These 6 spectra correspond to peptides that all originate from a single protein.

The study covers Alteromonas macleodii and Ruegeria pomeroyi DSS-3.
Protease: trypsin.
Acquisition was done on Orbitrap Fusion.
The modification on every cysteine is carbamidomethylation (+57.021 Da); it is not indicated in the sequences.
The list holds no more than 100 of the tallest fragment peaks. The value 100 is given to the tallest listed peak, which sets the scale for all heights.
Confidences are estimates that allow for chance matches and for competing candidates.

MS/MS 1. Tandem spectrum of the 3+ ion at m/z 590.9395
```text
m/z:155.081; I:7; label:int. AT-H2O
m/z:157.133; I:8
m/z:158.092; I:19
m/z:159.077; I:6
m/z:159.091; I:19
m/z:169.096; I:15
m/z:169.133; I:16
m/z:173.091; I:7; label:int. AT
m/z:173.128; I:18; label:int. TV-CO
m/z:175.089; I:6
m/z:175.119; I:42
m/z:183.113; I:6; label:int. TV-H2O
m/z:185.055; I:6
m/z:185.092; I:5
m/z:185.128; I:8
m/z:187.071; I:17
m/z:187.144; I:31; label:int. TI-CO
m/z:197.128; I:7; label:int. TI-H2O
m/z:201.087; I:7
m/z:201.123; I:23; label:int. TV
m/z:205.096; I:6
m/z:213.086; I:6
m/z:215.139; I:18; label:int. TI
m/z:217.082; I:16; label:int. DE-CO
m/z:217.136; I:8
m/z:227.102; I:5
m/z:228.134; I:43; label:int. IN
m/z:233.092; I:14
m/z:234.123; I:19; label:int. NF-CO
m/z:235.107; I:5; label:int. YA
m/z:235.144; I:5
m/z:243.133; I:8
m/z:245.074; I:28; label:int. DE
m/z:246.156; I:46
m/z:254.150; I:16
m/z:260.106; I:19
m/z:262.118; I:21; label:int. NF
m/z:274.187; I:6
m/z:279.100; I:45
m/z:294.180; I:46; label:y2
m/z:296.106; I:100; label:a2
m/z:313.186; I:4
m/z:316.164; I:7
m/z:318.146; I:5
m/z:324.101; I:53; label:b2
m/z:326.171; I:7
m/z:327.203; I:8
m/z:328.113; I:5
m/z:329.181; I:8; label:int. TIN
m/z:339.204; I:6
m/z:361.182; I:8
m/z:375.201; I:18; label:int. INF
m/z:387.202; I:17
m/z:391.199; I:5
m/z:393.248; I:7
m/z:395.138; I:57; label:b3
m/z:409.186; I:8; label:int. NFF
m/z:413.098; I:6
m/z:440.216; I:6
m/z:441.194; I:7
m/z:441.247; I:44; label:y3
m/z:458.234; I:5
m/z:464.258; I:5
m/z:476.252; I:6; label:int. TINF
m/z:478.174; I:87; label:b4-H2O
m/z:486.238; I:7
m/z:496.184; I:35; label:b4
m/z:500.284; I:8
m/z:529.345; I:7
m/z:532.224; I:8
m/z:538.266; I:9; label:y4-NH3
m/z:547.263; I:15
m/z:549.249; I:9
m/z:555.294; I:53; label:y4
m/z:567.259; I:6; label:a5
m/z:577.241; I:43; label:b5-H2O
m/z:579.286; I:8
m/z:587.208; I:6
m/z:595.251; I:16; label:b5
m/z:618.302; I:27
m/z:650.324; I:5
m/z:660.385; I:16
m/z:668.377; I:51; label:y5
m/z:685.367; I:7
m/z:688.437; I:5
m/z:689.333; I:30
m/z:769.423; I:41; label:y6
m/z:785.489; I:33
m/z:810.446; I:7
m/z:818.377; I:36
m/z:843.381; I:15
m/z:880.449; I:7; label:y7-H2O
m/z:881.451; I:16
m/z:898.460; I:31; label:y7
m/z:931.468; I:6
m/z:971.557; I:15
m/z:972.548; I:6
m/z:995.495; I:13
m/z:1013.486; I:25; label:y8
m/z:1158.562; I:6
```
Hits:
  CYATVYDETINFFK	0.99

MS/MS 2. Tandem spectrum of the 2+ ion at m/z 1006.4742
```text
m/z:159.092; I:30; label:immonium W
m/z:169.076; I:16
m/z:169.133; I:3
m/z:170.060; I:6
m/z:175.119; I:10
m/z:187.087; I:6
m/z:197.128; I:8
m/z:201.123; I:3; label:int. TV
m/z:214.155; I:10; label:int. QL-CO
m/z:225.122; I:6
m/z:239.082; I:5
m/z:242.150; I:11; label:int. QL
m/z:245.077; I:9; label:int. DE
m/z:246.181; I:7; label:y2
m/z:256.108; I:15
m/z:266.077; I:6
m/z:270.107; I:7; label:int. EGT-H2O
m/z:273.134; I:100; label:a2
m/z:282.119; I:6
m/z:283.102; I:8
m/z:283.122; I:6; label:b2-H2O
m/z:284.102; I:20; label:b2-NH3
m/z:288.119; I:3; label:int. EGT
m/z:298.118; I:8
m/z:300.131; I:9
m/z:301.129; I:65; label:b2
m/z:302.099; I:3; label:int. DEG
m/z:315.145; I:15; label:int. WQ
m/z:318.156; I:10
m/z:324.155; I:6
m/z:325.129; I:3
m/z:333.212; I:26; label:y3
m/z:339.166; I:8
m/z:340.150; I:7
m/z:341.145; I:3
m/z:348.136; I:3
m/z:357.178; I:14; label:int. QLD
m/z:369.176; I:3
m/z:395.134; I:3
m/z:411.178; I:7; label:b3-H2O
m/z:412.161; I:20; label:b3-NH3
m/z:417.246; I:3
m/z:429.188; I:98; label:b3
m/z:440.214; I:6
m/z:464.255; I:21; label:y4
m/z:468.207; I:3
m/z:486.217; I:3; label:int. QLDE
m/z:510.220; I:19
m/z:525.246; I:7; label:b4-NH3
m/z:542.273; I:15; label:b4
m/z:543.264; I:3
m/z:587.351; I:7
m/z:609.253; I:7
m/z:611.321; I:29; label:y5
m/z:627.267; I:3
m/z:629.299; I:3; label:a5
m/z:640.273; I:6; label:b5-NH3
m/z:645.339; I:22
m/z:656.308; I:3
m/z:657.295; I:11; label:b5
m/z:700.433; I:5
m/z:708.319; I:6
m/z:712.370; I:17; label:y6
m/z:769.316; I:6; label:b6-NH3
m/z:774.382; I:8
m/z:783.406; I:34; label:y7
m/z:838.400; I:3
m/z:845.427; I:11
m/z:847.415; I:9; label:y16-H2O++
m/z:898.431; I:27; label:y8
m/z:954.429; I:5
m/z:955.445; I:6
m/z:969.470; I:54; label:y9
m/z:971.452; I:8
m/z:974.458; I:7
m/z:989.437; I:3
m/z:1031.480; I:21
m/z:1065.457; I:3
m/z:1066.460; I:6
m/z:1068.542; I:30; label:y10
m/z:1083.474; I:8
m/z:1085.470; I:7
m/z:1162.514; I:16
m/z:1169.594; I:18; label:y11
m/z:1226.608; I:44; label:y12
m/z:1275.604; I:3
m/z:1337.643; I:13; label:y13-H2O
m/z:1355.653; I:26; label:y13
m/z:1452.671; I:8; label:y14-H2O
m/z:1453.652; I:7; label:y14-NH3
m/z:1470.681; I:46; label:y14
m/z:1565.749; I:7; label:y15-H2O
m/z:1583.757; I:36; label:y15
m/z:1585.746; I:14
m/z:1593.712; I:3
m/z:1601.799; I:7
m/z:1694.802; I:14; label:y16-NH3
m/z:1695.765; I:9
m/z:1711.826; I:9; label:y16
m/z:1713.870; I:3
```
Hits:
  NWQLDEGTVADATFMSVK	0.99

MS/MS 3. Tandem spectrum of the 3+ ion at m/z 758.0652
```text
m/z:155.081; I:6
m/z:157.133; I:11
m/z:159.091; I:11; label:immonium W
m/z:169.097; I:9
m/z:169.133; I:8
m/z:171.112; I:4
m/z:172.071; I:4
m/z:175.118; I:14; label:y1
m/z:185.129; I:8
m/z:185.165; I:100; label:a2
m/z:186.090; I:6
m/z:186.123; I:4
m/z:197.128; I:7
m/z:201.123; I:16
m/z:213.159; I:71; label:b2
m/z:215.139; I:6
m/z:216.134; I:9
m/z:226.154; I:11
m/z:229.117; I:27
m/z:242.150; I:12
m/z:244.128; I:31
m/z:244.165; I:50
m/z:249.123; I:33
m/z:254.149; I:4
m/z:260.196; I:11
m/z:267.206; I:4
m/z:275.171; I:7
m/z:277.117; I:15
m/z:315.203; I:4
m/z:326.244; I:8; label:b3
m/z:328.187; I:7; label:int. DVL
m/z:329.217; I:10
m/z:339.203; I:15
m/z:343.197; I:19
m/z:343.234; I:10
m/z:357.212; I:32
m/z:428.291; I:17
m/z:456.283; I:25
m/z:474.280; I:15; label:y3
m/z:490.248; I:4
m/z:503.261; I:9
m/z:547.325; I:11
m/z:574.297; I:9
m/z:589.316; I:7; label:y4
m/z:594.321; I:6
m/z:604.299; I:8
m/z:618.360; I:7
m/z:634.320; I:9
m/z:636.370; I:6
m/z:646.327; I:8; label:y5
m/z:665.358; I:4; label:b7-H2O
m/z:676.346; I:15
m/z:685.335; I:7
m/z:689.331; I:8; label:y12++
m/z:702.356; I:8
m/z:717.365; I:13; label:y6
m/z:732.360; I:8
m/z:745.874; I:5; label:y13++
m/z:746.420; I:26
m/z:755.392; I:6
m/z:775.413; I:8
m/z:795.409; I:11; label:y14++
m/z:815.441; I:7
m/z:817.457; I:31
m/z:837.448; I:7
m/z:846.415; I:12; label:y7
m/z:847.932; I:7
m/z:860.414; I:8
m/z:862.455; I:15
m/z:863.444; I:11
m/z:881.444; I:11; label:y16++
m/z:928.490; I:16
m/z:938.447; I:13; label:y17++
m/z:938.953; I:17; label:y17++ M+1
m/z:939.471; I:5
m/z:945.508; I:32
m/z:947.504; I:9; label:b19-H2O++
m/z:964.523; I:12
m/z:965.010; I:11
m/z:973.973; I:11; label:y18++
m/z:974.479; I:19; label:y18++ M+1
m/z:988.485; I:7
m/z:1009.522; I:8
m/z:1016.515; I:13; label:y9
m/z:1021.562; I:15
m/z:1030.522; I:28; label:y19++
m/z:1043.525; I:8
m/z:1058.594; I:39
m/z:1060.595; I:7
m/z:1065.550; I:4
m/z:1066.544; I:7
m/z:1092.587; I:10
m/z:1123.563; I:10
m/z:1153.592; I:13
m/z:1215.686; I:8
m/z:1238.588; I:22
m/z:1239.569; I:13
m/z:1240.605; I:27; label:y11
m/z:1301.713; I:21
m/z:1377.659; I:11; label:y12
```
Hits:
  IVLANGDVLHSHAVEAGDIWR	0.99
Looks chimeric with: VISGVIQAGAAGFVPK [z=2] - 244.165 = y2, 343.234 = y3, 357.212 = b4, 456.283 = b5, 547.325 = y5, 618.360 = y6, 746.420 = y8, 817.457 = y9, 945.508 = y10, 1058.594 = y11, 1301.713 = y14

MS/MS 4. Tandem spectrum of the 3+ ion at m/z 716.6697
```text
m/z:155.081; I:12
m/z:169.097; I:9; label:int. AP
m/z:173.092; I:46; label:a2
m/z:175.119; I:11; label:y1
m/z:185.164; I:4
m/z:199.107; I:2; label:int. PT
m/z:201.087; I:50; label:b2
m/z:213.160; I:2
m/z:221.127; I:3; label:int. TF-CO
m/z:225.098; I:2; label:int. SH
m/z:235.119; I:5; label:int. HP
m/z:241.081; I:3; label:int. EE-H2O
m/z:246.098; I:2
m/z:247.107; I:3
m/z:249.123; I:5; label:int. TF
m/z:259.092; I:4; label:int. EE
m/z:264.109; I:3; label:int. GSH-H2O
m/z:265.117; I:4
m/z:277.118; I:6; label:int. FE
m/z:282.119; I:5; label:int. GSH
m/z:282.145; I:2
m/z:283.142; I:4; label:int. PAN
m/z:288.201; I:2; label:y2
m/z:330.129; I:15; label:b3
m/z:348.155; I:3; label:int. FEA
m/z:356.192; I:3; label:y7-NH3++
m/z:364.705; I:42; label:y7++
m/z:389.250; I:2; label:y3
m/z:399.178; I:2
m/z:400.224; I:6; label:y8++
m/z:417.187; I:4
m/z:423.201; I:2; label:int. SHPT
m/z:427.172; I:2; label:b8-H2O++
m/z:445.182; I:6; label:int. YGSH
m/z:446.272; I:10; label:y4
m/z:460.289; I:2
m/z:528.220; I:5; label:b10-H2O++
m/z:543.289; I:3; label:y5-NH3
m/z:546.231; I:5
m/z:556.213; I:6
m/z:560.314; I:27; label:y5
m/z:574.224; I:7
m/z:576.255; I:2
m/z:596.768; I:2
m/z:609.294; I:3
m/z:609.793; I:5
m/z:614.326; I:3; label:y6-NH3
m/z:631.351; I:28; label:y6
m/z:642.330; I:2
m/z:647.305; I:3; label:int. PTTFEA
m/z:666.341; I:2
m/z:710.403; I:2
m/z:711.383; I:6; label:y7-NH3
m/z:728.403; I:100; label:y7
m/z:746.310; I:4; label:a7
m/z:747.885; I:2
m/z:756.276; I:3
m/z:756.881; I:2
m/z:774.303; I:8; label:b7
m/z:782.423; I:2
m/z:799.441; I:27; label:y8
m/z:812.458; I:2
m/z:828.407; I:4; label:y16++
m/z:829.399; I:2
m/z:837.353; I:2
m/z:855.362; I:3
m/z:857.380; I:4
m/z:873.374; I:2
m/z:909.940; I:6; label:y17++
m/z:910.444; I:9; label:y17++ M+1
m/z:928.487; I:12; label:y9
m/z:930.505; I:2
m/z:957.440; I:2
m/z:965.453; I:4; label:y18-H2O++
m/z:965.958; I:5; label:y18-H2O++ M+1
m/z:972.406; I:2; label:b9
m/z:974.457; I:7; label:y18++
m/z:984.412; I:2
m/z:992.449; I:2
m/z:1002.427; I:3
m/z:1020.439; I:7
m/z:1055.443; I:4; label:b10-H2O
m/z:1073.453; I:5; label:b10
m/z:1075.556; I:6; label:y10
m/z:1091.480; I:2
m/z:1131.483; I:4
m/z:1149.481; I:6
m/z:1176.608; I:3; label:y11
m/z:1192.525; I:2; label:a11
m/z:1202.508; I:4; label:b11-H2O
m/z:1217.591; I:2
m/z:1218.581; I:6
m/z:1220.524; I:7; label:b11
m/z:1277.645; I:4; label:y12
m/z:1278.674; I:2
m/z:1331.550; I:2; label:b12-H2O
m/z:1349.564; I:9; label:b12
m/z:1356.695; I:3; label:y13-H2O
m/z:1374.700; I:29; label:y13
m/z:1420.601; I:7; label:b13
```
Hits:
  AEEYGSHPTTFEAPANGTIR	0.99

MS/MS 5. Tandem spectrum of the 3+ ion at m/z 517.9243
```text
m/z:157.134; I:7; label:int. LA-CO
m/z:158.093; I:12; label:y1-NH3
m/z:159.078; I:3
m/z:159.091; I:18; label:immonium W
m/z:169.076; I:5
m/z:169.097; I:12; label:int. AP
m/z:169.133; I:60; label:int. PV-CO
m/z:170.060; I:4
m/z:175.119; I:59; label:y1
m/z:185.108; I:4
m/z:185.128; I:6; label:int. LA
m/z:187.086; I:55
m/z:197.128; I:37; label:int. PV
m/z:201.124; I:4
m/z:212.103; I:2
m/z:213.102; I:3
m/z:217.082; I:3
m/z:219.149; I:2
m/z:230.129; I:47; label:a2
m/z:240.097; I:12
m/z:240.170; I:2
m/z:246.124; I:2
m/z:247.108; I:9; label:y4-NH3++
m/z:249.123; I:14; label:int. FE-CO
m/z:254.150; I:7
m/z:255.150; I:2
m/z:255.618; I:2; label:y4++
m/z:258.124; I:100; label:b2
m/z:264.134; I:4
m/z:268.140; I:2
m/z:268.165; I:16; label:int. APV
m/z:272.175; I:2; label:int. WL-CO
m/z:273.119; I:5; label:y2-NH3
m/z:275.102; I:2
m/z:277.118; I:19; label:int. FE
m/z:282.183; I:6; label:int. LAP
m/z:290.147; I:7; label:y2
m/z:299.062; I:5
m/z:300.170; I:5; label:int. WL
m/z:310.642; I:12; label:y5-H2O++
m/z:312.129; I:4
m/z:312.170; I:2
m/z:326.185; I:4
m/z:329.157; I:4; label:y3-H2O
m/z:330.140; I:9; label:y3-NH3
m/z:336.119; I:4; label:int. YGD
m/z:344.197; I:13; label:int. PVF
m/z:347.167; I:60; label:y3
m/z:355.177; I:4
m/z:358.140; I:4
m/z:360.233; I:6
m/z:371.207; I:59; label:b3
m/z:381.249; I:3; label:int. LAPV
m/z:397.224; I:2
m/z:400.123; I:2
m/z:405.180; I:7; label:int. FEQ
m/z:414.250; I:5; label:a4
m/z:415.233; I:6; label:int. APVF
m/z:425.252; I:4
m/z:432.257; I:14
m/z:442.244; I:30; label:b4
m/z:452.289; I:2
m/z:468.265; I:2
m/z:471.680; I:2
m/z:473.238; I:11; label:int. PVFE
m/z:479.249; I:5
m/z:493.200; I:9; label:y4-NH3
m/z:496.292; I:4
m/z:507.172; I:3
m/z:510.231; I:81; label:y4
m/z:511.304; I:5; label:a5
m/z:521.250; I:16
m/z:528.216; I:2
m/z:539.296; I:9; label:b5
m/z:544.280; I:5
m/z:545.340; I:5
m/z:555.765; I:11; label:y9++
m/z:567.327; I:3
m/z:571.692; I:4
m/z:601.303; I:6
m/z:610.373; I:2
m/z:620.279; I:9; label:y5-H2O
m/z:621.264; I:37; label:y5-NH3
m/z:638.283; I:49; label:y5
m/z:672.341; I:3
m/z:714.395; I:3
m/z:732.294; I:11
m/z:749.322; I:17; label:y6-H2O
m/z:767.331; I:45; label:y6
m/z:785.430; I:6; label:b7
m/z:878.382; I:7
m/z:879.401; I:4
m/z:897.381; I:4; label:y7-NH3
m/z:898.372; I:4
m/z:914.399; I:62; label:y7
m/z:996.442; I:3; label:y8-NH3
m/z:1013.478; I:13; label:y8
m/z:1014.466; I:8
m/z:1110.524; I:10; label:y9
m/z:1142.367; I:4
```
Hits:
  AWLAPVFEQYGDR	0.99

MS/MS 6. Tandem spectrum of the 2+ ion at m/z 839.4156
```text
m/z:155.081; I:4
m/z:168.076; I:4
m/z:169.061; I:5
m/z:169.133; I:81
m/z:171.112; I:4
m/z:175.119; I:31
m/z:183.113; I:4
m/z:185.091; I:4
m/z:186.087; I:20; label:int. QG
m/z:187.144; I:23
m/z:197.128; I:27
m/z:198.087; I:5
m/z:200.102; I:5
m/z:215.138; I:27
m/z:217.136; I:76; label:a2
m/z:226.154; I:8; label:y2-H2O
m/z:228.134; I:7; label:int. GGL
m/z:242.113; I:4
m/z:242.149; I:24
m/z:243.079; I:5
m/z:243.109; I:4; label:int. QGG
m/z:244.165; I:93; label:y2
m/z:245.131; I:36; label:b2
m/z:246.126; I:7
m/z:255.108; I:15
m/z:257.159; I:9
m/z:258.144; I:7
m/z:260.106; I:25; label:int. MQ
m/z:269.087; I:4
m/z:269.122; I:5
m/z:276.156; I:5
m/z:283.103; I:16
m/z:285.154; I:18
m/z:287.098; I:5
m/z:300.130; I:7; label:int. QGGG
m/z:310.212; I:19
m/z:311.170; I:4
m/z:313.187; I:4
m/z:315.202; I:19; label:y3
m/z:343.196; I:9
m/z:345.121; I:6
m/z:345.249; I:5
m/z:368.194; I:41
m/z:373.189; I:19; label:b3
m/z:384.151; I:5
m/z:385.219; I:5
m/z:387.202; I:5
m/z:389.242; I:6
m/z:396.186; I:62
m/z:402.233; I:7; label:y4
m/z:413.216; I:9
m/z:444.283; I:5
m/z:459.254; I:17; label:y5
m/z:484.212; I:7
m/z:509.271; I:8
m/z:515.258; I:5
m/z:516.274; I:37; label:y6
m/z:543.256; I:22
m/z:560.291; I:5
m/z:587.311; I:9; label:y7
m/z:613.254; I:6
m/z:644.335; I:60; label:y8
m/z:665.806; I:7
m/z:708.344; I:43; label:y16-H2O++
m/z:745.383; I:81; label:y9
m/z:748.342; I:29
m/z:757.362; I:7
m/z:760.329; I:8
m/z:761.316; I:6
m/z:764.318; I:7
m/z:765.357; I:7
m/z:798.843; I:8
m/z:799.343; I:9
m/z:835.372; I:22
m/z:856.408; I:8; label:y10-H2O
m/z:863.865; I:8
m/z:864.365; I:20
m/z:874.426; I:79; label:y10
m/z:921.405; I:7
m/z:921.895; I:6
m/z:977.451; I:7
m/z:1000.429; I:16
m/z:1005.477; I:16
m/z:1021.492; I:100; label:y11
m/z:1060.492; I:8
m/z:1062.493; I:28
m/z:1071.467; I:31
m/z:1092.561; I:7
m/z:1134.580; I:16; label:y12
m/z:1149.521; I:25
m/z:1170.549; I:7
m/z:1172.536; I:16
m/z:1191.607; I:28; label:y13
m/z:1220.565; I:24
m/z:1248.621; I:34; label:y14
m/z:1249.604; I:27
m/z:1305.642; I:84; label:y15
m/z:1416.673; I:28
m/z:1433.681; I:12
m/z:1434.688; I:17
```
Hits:
  LMQGGGLFETGAGGSAPK	0.99
Looks chimeric with: IGNDCLLMAGCHVAHDCQLGDR [z=3] - 171.112 = b2, 175.119 = y1, 285.154 = b3, 748.342 = y6, 1000.429 = y8, 1071.467 = y9

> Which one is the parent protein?
Isocitrate dehydrogenase [NADP] (icd, Q5LKR6, Ruegeria pomeroyi).

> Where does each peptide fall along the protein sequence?
NWQLDEGTVADATFMSVK (218-235), AWLAPVFEQYGDR (278-290), CYATVYDETINFFK (381-394), AEEYGSHPTTFEAPANGTIR (417-436), IVLANGDVLHSHAVEAGDIWR (437-457), LMQGGGLFETGAGGSAPK (570-587).

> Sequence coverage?
They account for 104 of the protein's 737 residues (14%).